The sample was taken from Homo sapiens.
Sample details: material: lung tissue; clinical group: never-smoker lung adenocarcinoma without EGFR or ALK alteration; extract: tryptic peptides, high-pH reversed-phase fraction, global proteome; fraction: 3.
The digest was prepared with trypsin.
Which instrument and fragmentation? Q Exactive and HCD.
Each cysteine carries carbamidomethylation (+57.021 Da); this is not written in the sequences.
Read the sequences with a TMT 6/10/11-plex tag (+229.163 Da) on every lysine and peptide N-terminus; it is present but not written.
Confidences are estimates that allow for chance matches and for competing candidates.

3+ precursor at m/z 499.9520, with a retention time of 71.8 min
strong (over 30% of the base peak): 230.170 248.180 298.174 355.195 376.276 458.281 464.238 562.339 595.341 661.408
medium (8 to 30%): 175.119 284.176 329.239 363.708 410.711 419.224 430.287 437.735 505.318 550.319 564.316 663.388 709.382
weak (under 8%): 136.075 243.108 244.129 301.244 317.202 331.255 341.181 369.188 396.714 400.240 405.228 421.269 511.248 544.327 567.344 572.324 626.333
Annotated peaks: 376.276: y1 +K, 505.318: y2 +E, 562.339: y3 +G, 661.408: y4 +V, 329.239: b1 +V, 458.281: b2 +E, 595.341: b3 +H, 298.174: b3++, 709.382: b4 +N, 355.195: b4++, 419.224: b5++ +Q, 544.327: y3-H2O, 410.711: b5-NH3++, 301.244: a1, 430.287: a2, 567.344: a3, 243.108: int NQ, 230.170: tag ion
Rank 1: VEHNQVGEK
Estimated confidence: near certain, 99%
Also possible: nothing close
Modified residues: only the fixed ones
Formula: C59[13C]8H110N16[15N]2O20
Monoisotopic mass: 1496.8353 Da
Error: -0.7 ppm
Backbone bonds with an ion: 8 of 8
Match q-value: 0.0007
Source protein: Isoform Gamma of Lamina-associated polypeptide 2, isoforms beta/gamma (TMPO, P42167-2)
Residues: 217-225
Order not fixed by the main ion series: none